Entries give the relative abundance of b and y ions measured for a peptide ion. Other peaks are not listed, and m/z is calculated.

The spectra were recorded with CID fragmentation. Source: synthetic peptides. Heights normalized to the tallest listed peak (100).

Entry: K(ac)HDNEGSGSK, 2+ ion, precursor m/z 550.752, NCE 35
218.1135[2] "y5^2"
234.1448[2] "y2"
291.1663[8] "y3"
308.1717[61] "b2"
378.1983[1] "y4"
397.1698[2] "y8^2"
405.6725[6] "b7^2"
423.1987[9] "b3"
435.2198[20] "y5"
465.6992[49] "y9^2"
477.6992[2] "b9^2"
537.2416[9] "b4"
564.2624[3] "y6"
666.2842[9] "b5"
678.3053[28] "y7"
793.3323[100] "y8"
930.3912[4] "y9"
954.3912[3] "b9"

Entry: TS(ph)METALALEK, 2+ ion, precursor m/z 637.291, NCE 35
269.0533[9] "b2"
276.1554[23] "y2"
287.1840[2] "y5^2"
373.2263[4] "y7^2"
389.2395[51] "y3"
400.0938[3] "b3"
460.2766[100] "y4"
503.2679[12] "y9^2"
529.1364[36] "b4"
573.3607[74] "y5"
586.7671[7] "y10^2"
630.1841[6] "b5"
644.3978[44] "y6"
701.2212[4] "b6"
745.4454[78] "y7"
814.3052[15] "b7"
874.4880[49] "y8"
885.3423[4] "b8"
998.4265[9] "b9"
1005.5285[22] "y9"
1127.4690[13] "b10"
1172.5269[1] "y10"

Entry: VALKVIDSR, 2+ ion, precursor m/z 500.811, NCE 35
171.1128[2] "b2"
175.1190[5] "y1"
262.1510[98] "y2"
284.1969[3] "b3"
359.2163[5] "y6^2"
370.2393[2] "b7^2"
377.1779[3] "y3"
412.2918[5] "b4"
413.7553[2] "b8^2"
415.7584[16] "y7^2"
451.2769[8] "y8^2"
490.2620[10] "y4"
511.3603[7] "b5"
589.3304[25] "y5"
624.4443[4] "b6"
717.4254[10] "y6"
739.4713[100] "b7"
826.5033[1] "b8"
830.5094[3] "y7"